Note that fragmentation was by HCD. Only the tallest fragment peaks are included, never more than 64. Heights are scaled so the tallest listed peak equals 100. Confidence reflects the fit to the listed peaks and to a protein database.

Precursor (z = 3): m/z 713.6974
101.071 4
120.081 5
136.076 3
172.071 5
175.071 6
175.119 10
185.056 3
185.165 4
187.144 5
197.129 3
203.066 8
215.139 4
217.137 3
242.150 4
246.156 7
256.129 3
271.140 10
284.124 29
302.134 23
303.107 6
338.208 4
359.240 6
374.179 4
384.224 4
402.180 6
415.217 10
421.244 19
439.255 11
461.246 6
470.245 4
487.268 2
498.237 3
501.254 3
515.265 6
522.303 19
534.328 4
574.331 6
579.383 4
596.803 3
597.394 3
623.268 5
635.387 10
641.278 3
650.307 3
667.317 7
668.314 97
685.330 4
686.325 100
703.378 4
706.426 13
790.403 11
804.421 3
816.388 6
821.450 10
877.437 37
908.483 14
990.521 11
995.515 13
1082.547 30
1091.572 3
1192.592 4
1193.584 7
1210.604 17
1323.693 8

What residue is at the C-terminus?
It is arginine (R).

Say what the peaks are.
175.119 → y1
246.156 → y2
359.240 → y3
522.303 → y4
635.387 → y5
706.426 → y6
821.450 → y7
908.483 → y8
995.515 → y9
1082.547 → y10
1210.604 → y11
1323.693 → y12
203.066 → b2
302.134 → b3
415.217 → b4
816.388 → b8
804.421 → y7-NH3
1192.592 → y11-H2O
1193.584 → y11-NH3
596.803 → y11-H2O++
185.056 → b2-H2O
284.124 → b3-H2O
175.071 → a2
271.140 → internal GNV
384.224 → internal GNVL
402.180 → internal MGNV
101.071 → imm Q
136.076 → imm Y

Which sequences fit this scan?
DSVIMGNVLQSSSDAIYLAR
Est. probability: 99%

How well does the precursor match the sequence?
Theoretical m/z 713.6965; mass error +1.2 ppm.

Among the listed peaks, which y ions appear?
y1, y2, y3, y4, y5, y6, y7, y8, y9, y10, y11 and y12.